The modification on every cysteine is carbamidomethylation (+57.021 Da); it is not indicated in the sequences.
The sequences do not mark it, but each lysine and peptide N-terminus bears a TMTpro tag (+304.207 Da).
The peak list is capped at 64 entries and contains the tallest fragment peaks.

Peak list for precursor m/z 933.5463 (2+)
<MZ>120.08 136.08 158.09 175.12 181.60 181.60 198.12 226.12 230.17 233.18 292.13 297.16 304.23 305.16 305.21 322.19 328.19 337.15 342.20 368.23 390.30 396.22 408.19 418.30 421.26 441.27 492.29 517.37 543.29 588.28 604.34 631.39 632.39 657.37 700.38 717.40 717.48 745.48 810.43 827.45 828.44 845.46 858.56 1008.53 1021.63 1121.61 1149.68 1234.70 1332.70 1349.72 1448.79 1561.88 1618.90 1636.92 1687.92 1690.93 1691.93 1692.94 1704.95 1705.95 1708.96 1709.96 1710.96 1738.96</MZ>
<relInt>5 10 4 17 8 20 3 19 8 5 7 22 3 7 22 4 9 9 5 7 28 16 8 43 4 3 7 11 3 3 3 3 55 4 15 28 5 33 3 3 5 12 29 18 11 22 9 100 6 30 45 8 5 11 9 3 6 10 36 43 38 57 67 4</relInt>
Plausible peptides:
  IVDIIYQPQAVFR, probability 99%
PTMs: only the fixed ones | Monoisotopic mass: 1865.0736 Da | Source protein: Notchless protein homolog 1 (Nle1, Q8VEJ4) | Protein positions: 87-99 | Neutral mass: 1865.078 Da | Residues whose order the peaks leave open: P8-Q9
Fragment ions: 1234.70 -> y10, 632.39 -> b3, 1448.79 -> y12, 418.30 -> b1, 745.48 -> b4, 1349.72 -> y11, 858.56 -> b5, 390.30 -> a1, 717.40 -> y6, 305.21 -> whole tag, 297.16 -> internal PQA, 1121.61 -> y9, 226.12 -> internal QP, 1008.53 -> y8, 175.12 -> y1, 396.22 -> internal PQAV, 700.38 -> y6-NH3, 845.46 -> y7, 517.37 -> b2, 1021.63 -> b6, 136.08 -> imm. Y, 328.19 -> internal VDI, 1149.68 -> b7, 292.13 -> internal YQ, 492.29 -> y4, 305.16 -> y2-NH3, 1332.70 -> y11-NH3, 120.08 -> imm. F, 828.44 -> y7-NH3, 717.48 -> a4, 342.20 -> internal DII, 322.19 -> y2, 158.09 -> y1-NH3, 421.26 -> y3, 543.29 -> internal PQAVF, 198.12 -> internal QP-CO, 441.27 -> internal VDII

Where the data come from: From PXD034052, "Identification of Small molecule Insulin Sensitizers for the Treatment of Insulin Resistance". Biological source: Mus musculus. The sample: multiplex: pooled TMTpro-16plex channels of mixed experimental conditions. Protease for the digest: trypsin. Instrument: Orbitrap Eclipse; fragmentation: HCD.